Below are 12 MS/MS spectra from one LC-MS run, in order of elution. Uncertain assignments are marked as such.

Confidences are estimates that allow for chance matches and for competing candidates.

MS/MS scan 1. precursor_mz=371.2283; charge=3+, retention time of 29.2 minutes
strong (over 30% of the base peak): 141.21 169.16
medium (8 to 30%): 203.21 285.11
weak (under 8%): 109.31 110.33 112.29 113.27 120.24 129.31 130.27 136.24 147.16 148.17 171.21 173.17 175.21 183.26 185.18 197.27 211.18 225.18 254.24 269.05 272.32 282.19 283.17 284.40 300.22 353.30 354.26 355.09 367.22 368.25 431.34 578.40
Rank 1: no confident match

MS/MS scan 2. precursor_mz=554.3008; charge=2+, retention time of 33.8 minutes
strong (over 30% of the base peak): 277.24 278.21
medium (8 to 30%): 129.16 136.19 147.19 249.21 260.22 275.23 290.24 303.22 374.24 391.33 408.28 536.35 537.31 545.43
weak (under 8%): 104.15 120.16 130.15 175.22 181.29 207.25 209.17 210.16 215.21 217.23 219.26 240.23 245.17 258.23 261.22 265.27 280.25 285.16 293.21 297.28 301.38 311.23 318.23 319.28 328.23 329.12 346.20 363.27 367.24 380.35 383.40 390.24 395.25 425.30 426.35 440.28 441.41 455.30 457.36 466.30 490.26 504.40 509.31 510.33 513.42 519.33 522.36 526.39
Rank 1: unidentified

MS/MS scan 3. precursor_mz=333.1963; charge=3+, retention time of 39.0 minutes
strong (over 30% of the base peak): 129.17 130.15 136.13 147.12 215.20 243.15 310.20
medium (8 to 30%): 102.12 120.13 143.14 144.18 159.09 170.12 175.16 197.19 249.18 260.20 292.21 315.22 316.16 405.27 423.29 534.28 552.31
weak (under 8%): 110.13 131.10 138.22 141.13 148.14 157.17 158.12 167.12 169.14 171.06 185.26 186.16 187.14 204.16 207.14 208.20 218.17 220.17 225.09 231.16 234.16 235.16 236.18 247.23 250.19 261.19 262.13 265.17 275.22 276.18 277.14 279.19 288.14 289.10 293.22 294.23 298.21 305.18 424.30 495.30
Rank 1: no peptide assigned

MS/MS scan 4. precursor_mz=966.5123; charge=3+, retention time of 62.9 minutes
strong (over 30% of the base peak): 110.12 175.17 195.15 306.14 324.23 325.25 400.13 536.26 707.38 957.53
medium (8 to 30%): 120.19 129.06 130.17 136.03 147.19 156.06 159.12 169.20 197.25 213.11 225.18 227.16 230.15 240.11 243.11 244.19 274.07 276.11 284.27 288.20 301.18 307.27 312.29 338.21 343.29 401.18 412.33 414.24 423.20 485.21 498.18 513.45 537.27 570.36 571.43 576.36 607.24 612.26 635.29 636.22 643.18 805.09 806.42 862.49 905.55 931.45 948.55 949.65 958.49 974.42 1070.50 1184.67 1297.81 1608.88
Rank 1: unassigned

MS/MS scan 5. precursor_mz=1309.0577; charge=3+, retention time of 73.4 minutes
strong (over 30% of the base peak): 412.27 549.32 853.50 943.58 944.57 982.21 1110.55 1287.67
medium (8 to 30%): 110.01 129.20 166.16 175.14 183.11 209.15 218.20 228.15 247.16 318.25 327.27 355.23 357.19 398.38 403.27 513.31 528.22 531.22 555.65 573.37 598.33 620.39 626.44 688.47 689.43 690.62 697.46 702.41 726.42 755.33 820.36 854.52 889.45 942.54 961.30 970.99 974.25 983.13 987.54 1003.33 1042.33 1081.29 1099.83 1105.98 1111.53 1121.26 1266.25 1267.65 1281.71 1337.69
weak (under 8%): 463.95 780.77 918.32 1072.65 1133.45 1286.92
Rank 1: none found

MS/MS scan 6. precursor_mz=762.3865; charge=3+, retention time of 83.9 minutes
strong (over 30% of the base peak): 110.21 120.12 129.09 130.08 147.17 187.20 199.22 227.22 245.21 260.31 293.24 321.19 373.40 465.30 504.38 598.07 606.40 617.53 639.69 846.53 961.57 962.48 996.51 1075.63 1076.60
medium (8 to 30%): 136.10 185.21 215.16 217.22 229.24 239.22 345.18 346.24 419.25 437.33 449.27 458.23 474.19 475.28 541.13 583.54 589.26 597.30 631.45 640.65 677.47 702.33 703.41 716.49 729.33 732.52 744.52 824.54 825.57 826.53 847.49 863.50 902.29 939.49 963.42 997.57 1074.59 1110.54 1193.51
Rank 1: no reliable match

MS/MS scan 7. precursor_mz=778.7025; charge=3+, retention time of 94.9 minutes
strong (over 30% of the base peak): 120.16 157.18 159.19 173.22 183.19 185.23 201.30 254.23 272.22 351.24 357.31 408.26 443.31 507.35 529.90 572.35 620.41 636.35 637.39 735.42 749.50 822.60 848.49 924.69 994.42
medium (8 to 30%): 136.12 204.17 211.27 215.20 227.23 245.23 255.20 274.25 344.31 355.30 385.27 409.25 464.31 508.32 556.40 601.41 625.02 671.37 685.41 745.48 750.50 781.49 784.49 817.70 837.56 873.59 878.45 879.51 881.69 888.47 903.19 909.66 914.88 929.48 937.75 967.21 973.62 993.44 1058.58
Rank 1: not identified

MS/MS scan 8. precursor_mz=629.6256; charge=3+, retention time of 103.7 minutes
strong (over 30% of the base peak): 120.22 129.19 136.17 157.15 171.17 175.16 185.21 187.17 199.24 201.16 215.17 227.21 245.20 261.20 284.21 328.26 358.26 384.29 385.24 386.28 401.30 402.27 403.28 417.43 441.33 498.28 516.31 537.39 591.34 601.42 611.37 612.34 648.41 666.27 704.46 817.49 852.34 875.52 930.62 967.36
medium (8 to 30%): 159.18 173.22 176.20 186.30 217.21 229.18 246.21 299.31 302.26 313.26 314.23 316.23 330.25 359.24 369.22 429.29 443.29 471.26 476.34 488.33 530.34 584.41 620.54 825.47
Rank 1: unassigned

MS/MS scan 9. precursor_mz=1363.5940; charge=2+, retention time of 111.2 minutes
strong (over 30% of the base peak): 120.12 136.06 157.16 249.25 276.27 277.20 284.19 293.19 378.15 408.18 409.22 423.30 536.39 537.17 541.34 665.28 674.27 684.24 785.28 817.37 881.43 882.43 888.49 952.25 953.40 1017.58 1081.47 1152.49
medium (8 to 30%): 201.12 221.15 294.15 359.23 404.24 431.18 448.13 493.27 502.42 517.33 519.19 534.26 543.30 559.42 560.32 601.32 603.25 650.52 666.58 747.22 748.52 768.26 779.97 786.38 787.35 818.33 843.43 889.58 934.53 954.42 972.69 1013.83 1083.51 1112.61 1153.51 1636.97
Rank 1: FTC[+57.0215]QESC[+57.0215]EISFRSC[+57.0215]LREQGM[+15.9949]GK [85%]; or other [15%]
Monoisotopic mass: 2725.1717 Da
Share of listed intensity explained: 16%
Stretches of unproven order: F1-T2, C3-Q4, E5-C14, L15-R16, G19-K22
Fragment ions: 408.18 is y4; 536.39 is y5; 665.28 is y6; 934.53 is y8; 249.25 is b2; 537.17 is b4; 519.19 is b4-H2O; 221.15 is a2

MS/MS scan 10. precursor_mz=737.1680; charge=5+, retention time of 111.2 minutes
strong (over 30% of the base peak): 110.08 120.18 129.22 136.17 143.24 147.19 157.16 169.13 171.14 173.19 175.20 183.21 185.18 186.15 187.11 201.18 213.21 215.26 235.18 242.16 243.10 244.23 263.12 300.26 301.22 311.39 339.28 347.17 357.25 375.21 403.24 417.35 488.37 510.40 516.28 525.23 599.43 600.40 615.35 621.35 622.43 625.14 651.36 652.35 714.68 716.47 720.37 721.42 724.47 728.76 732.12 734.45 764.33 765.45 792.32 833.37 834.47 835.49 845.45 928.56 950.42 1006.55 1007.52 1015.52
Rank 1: no confident match

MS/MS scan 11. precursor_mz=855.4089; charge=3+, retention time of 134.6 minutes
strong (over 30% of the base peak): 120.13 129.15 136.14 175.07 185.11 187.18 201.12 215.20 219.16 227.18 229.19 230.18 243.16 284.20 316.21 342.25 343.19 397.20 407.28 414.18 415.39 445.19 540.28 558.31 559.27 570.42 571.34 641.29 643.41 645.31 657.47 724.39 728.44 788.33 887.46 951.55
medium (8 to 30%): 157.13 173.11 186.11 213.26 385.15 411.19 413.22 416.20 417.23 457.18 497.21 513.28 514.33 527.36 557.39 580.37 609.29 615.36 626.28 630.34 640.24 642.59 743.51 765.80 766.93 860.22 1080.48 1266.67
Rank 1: not identified

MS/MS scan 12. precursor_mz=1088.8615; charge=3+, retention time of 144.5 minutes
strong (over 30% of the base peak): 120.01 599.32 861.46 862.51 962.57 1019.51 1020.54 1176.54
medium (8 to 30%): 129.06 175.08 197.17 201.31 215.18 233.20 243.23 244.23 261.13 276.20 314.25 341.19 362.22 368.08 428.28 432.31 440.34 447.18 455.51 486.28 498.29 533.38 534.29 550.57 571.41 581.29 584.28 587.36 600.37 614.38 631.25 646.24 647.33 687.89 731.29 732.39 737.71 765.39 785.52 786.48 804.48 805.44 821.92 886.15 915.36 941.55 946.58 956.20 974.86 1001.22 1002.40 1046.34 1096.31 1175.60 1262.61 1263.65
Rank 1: unidentified

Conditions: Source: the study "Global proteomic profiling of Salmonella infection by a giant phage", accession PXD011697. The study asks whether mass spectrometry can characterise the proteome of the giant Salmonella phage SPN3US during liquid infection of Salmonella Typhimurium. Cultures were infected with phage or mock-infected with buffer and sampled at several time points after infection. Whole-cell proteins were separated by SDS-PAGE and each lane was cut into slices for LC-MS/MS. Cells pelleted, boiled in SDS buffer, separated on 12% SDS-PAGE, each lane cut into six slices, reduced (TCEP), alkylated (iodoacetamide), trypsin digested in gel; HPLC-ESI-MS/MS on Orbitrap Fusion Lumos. Sample details: organism: Salmonella enterica serovar Typhimurium; material: cells; medium: M9CA medium with glucose. The proteins had been digested by trypsin. MS instrument: Orbitrap Fusion Lumos. Fragments were measured at unit resolution, so match them within 0.5 m/z.